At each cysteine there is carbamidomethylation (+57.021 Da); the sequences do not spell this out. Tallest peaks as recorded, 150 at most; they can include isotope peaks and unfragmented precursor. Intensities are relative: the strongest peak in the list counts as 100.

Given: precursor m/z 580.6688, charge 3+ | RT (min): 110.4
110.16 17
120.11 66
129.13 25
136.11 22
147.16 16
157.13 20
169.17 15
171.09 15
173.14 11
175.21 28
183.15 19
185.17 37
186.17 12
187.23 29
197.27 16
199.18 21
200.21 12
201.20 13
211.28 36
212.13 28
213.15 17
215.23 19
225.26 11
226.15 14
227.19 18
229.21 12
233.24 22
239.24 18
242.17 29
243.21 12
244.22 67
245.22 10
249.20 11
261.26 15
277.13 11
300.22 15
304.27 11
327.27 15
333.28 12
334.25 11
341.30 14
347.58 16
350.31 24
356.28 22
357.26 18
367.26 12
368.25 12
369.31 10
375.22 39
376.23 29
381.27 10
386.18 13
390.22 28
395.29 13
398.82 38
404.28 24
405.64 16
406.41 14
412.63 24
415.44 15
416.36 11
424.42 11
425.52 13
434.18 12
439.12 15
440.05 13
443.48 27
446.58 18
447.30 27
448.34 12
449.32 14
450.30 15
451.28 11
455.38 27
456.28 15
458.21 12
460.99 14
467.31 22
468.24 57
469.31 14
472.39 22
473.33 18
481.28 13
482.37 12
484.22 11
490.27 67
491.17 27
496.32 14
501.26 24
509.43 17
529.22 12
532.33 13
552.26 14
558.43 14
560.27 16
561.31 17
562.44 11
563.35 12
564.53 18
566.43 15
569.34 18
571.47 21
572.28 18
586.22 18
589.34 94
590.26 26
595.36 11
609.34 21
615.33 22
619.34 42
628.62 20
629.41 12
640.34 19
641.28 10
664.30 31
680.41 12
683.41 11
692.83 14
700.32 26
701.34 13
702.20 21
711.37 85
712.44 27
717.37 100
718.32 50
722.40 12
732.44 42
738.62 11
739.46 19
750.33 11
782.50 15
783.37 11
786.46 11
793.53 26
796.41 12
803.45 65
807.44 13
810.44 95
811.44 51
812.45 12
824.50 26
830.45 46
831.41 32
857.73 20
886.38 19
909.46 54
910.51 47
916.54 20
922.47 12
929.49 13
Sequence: not identified

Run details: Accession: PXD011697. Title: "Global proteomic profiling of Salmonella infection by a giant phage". Recorded for this sample: organism: Salmonella enterica serovar Typhimurium; material: cells; medium: M9CA medium with glucose. Digestion protease: trypsin. Acquisition instrument: Orbitrap Fusion Lumos. Fragment masses are of low resolution, good to about 0.5 m/z.